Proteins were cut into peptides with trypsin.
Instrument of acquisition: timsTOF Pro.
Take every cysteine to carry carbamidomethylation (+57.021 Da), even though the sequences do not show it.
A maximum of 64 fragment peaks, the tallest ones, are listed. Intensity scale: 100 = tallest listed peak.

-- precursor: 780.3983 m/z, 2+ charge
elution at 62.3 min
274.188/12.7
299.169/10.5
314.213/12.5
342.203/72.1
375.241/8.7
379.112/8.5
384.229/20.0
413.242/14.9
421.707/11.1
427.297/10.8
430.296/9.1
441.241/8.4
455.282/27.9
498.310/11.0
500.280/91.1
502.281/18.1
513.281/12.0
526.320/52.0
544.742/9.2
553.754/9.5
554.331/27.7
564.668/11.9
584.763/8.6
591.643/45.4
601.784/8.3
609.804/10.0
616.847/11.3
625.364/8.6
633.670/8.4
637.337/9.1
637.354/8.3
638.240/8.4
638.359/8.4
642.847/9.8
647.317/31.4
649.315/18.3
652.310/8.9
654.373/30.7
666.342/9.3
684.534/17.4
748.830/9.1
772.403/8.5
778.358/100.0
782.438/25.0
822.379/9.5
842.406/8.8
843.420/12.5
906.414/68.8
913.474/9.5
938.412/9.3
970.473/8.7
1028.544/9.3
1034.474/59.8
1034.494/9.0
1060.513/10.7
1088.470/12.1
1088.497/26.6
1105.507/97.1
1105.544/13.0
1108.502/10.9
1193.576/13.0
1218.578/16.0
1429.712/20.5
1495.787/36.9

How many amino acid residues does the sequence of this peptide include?
It contains 13 residues.

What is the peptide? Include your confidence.
LDLIAQQMM(ox)PEVR
How sure: very strong, 99%

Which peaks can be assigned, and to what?
274.188: y2, 500.280: y4, 647.317: y5, 778.358: y6, 906.414: y7, 1034.474: y8, 1105.507: y9, 1218.578: y10, 609.804: y10^2, 666.342: y11^2, 342.203: b3, 455.282: b4, 526.320: b5, 654.373: b6, 782.438: b7, 913.474: b8, 1060.513: b9, 970.473: y8-CH4SO, 1088.497: y9-NH3, 544.742: y9-NH3^2, 637.354: b6-NH3, 441.241: internal IAQQ

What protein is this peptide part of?
V-type proton ATPase subunit E 1 (ATP6V1E1, P11019), residues 200 to 212.

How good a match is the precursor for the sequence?
The theoretical value, m/z 780.3996, yields a relative error of -1.7 ppm.

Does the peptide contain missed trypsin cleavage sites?
Count: 0.

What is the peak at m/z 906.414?
The m/z 906.414 peak is y7, meaning the last 7 residues (QMMPEVR), charge 1+.